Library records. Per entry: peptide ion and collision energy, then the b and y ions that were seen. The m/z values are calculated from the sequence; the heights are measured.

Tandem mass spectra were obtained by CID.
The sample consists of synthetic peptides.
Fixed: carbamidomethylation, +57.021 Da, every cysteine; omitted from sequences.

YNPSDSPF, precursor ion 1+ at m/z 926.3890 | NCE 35
350.171 2 y3
462.198 1 b4
577.225 6 b5
649.283 100 y6
664.257 52 b6
761.310 5 b7

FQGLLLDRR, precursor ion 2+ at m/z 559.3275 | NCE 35
175.119 19 y1
276.134 11 b2
331.220 100 y2
333.156 13 b3
393.253 2 y6++
421.764 11 y7++
446.247 9 y3
472.272 1 b8++
485.793 4 y8++
672.408 8 b6
787.435 53 b7
842.521 4 y7
943.536 10 b8
970.579 3 y8

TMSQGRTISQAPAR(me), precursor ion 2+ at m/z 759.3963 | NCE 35
233.095 11 b2
260.172 7 y2
320.127 15 b3
357.224 32 y3
378.722 2 y7++
381.682 8 b7++
428.262 39 y4
429.246 10 y8++
448.186 6 b4
505.208 2 b5
507.296 4 y9++
535.807 7 y10++
581.288 7 b11++
599.836 23 y11++
643.352 100 y6
661.309 23 b6
708.872 55 y13++
762.356 6 b7
857.484 79 y8
875.440 23 b8
962.472 14 b9
1090.531 52 b10
1161.568 97 b11
1258.621 4 b12
1285.697 13 y12
1329.658 68 b13

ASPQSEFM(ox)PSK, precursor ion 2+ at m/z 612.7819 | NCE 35
331.198 5 y3
478.233 2 y4
533.747 100 y9++
577.263 2 y10++
600.262 1 b6
625.301 2 y5
754.344 1 y6
841.376 4 y7
894.366 3 b8
1066.487 1 y9

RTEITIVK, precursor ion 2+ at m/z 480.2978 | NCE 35
147.113 14 y1
246.181 22 y2
301.169 1 b5++
359.265 4 y3
387.199 8 b3
407.245 1 b7++
460.313 3 y4
500.283 4 b4
573.397 7 y5
601.330 22 b5
702.440 1 y6
714.414 100 b6
803.487 4 y7
813.483 94 b7